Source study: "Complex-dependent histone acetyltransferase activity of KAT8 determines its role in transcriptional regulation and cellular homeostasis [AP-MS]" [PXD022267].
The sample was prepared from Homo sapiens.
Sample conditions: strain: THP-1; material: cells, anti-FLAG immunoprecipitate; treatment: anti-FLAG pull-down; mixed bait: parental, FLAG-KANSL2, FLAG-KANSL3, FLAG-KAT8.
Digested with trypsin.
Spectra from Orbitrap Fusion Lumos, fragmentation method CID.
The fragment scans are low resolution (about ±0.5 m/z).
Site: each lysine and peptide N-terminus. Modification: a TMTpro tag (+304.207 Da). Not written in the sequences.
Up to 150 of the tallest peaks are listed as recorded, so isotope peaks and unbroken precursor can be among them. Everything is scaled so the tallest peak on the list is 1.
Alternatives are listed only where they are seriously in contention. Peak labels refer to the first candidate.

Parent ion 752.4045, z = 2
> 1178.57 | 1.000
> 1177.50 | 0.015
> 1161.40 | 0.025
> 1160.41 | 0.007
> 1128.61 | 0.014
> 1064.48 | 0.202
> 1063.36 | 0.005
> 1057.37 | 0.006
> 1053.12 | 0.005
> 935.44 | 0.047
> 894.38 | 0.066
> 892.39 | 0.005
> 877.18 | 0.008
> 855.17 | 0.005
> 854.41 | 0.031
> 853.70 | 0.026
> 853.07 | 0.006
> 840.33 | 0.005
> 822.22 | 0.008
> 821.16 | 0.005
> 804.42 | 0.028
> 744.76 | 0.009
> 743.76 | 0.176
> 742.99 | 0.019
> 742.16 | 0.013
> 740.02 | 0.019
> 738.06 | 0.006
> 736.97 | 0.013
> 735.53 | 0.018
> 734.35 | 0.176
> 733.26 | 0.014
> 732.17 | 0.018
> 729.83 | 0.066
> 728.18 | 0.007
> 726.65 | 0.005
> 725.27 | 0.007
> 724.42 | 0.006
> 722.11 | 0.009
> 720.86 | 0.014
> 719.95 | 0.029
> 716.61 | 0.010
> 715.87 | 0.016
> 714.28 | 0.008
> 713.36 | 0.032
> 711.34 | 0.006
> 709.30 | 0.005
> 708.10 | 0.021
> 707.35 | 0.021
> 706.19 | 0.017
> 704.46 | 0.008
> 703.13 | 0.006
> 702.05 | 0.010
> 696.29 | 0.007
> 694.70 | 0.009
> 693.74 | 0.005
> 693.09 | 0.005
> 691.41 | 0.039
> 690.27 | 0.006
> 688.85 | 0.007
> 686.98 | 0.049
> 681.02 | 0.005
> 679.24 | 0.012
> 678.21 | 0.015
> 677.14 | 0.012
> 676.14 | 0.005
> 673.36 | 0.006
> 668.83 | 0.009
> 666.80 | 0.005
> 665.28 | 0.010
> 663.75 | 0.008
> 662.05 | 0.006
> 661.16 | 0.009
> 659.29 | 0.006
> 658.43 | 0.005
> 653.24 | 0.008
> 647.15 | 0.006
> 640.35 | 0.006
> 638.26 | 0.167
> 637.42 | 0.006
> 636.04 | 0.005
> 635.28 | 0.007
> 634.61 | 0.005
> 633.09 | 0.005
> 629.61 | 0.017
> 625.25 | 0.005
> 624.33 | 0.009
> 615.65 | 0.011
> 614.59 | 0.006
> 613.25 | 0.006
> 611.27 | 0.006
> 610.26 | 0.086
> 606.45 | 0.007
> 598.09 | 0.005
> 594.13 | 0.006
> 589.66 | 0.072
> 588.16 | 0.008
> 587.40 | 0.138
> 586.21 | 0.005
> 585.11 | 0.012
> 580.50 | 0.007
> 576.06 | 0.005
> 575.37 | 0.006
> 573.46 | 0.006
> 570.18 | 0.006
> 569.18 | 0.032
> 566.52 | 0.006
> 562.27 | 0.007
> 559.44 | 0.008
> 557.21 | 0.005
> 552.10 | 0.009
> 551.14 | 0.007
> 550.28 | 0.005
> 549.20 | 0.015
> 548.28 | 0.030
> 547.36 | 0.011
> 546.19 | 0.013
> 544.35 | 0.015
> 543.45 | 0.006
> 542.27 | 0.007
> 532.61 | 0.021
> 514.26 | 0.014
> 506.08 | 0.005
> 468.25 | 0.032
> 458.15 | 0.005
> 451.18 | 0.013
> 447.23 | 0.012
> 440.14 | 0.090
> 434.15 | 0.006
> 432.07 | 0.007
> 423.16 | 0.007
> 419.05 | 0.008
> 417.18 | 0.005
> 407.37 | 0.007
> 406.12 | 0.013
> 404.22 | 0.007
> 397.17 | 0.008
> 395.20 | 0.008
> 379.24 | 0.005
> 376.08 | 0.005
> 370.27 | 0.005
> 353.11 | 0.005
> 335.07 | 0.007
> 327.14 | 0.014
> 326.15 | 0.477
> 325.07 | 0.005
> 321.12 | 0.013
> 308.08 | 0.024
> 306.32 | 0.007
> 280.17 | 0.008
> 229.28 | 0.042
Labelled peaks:
229.28 → y2 +PL
326.15 → y3 +P
440.14 → y4 +N
569.18 → y5 +E
894.38 → y8 +PDL
610.26 → b3 +AAY
707.35 → b4 +P
935.44 → b6 +DL
1064.48 → b7 +E
1178.57 → b8 +N
308.08 → y3-H2O
804.42 → b5-H2O
1161.40 → b8-NH3
570.18 → y5 13C
611.27 → b3 13C
Best match: AAYPDLENPPL (99%)
Modified residues: only the fixed ones
Chemical formula: C63[13C]7H107N13[15N]2O21
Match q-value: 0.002
Precursor neutral mass: 1502.794 Da
Termini: one end was not made by the enzyme
Residues the ladder does not order: A1-Y3, D5-L6, P10-L11